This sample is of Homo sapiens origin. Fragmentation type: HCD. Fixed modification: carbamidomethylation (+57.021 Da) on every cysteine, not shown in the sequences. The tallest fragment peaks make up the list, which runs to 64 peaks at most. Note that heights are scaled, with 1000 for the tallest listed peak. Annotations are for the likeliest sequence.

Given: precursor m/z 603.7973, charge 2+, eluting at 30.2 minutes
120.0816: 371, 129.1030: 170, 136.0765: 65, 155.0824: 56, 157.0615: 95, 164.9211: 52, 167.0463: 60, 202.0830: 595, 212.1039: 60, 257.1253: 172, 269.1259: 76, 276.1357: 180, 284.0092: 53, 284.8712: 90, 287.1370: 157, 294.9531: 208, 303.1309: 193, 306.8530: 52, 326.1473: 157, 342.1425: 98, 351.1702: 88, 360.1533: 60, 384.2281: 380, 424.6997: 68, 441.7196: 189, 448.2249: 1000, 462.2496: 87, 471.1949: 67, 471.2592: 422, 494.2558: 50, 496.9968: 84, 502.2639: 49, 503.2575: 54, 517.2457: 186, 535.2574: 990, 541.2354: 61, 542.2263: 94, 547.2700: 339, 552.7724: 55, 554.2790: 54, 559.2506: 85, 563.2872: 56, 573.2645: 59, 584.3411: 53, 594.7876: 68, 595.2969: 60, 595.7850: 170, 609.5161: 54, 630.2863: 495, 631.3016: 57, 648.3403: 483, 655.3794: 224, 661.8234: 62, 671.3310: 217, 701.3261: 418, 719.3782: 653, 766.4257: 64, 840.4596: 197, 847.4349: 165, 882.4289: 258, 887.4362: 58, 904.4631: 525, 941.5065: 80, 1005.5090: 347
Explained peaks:
m/z 448.2249: y4
m/z 535.2574: y5
m/z 719.3782: y7
m/z 202.0830: b2
m/z 904.4631: y9
m/z 648.3403: y6
m/z 471.2592: y5-CH4SO
m/z 384.2281: y4-CH4SO
m/z 1005.5090: y10
m/z 655.3794: y7-CH4SO
m/z 840.4596: y9-CH4SO
m/z 303.1309: b3
m/z 517.2457: y5-H2O
m/z 257.1253: GQA internal
m/z 129.1030: y1-H2O
m/z 847.4349: y8
m/z 287.1370: TGQ internal
m/z 342.1425: b4-H2O
m/z 542.2263: b6-NH3
m/z 351.1702: y3
m/z 559.2506: b6
m/z 941.5065: y10-CH4SO
m/z 269.1259: TGQ-H2O internal
m/z 594.7876: precursor-H2O++
m/z 541.2354: b6-H2O
m/z 360.1533: b4
m/z 887.4362: y9-NH3
m/z 155.0824: PG internal
m/z 503.2575: y10++
m/z 584.3411: y6-CH4SO
m/z 494.2558: y10-H2O++
Top candidate: SNTGQAISPGM(ox)K
Confidence: 0.99
PTMs: oxidation on M11
Elemental formula: C48H83N15O19S
Error: +7.5 ppm
Cleavages seen: 8 of 11
Protein: MAP kinase-activated protein kinase 3 (MAPKAPK3, Q16644)
Species: Homo sapiens
Observed mass: 1205.580 Da